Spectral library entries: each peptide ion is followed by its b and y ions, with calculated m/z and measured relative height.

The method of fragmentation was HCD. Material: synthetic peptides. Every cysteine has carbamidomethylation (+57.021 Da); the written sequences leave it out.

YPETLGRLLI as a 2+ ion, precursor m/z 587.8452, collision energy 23
132.1019,"14.0" y(1) / 245.1860,"12.0" y(2) / 261.1234,"13.0" b(2) / 390.1660,"16.0" b(3) / 465.7558,"17.0" b(8)(2+) / 506.3135,"100.0" y(9)(2+)
522.2979,"50.0" b(9)(2+) / 571.3926,"30.0" y(5) / 684.4767,"17.0" y(6) / 785.5244,"18.0" y(7) / 914.5670,"37.0" y(8)

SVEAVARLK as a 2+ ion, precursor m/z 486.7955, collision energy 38
147.1128,"4.0" y(1) / 187.1077,"42.0" b(2) / 260.1969,"3.0" y(2) / 293.7054,"3.0" y(5)(2+) / 316.1503,"12.0" b(3) / 329.2239,"3.0" y(6)(2+)
387.1874,"5.0" b(4) / 393.7452,"2.0" y(7)(2+) / 416.2980,"6.0" y(3) / 487.3351,"34.0" y(4) / 586.4035,"34.0" y(5) / 657.4406,"60.0" y(6)
713.3940,"2.0" b(7) / 786.4832,"100.0" y(7)

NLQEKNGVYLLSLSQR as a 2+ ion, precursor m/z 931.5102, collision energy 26
175.1190,"8.0" y(1) / 228.1343,"10.0" b(2) / 303.1775,"10.0" y(2) / 356.1928,"38.0" b(3) / 390.2096,"24.0" y(3) / 485.2354,"46.0" b(4)
503.2936,"8.0" y(4) / 590.3256,"60.0" y(5) / 613.3304,"6.0" b(5) / 689.3961,"22.0" y(12)(2+) / 703.4097,"34.0" y(6) / 727.3734,"36.0" b(6)
753.9174,"22.0" y(13)(2+) / 816.4938,"32.0" y(7) / 817.9467,"60.0" y(14)(2+) / 874.4887,"30.0" y(15)(2+) / 883.4632,"32.0" b(8) / 979.5571,"96.0" y(8)
1078.6255,"10.0" y(9) / 1135.6470,"68.0" y(10) / 1159.6106,"18.0" b(10) / 1249.6899,"100.0" y(11) / 1272.6947,"20.0" b(11) / 1377.7849,"30.0" y(12)
1506.8275,"26.0" y(13)

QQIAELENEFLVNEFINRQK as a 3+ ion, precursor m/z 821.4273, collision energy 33
147.1128,"5.0" y(1) / 257.1244,"44.0" b(2) / 275.1714,"4.0" y(2) / 370.2085,"11.0" b(3) / 403.2376,"3.0" y(6)(2+) / 431.2725,"13.0" y(3)
441.2456,"1.0" b(4) / 524.7803,"9.0" y(8)(2+) / 545.3154,"37.0" y(4) / 570.2882,"4.0" b(5) / 574.3146,"11.0" y(9)(2+) / 630.8566,"8.0" y(10)(2+)
658.3995,"23.0" y(5) / 683.3723,"3.0" b(6) / 704.3908,"12.0" y(11)(2+) / 768.9121,"8.0" y(12)(2+) / 805.4679,"40.0" y(6) / 812.4149,"3.0" b(7)
825.9335,"25.0" y(13)(2+) / 890.4548,"26.0" y(14)(2+) / 934.5105,"26.0" y(7) / 946.9969,"37.0" y(15)(2+) / 1011.5182,"23.0" y(16)(2+) / 1047.0367,"36.0" y(17)(2+)
1048.5535,"100.0" y(8) / 1055.5004,"4.0" b(9) / 1103.5787,"16.0" y(18)(2+) / 1147.6218,"63.0" y(9) / 1158.5846,"6.0" b(19)(2+) / 1260.7059,"36.0" y(10)
1407.7743,"17.0" y(11) / 1536.8169,"3.0" y(12) / 1650.8599,"4.0" y(13) / 1779.9025,"1.0" y(14)